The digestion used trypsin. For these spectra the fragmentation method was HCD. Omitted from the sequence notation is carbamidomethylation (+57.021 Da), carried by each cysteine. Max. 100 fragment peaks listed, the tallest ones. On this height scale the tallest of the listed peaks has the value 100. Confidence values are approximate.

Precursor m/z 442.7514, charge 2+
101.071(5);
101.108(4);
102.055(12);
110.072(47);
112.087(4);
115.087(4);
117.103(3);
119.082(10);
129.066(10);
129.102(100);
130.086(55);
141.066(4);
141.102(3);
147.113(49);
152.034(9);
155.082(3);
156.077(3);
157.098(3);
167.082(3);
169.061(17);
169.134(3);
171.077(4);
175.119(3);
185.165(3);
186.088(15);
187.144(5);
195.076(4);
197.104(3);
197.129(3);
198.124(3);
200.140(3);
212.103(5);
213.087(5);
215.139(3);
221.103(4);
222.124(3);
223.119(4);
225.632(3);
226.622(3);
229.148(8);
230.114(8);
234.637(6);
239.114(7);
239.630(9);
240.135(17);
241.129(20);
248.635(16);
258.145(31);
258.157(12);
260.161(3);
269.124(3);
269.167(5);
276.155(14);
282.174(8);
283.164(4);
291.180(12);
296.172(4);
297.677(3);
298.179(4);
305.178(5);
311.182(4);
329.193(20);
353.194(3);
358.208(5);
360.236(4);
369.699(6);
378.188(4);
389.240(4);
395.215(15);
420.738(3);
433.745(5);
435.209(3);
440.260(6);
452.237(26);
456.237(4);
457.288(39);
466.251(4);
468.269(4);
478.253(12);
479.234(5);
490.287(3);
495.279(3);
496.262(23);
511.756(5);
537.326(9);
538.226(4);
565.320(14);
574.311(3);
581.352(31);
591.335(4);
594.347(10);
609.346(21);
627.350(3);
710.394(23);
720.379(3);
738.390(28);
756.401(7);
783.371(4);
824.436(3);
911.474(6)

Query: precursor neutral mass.
883.488 Da, found by subtracting 1.00728 from the m/z and multiplying the difference by 2.

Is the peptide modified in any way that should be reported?
No reportable modification.

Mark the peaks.
| m/z | ion |
|---|---|
| 147.113 | y(1) +K |
| 276.155 | y(2) +E |
| 389.240 | y(3) +L |
| 490.287 | y(4) +T |
| 627.350 | y(5) +H |
| 258.157 | b(2) +TR |
| 395.215 | b(3) +H |
| 496.262 | b(4) +T |
| 248.635 | b(4)^2+ |
| 609.346 | b(5) +L |
| 305.178 | b(5)^2+ |
| 738.390 | b(6) +E |
| 369.699 | b(6)^2+ |
| 129.102 | y(1)-H2O |
| 130.086 | y(1)-NH3 |
| 258.145 | y(2)-H2O |
| 241.129 | b(2)-NH3 |
| 378.188 | b(3)-NH3 |
| 478.253 | b(4)-H2O |
| 479.234 | b(4)-NH3 |
| 239.630 | b(4)-H2O^2+ |
| 591.335 | b(5)-H2O |
| 296.172 | b(5)-H2O^2+ |
| 720.379 | b(6)-H2O |
| 468.269 | a(4) |
| 581.352 | a(5) |
| 710.394 | a(6) |
| 433.745 | parent-H2O^2+ |
| 101.108 | imm. K |
| 102.055 | imm. E |
| 110.072 | imm. H |
| 112.087 | imm. R-NH3 |

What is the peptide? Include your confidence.
TRHTLEK
How sure: very high
Likely co-fragmented peptide: GQTQSTEHPGRK/3 at m/z 442.56, with b(2) 186.088, y(3) 360.236, y(4) 457.288, y(5) 594.347, y(7) 824.436, y(8) 911.474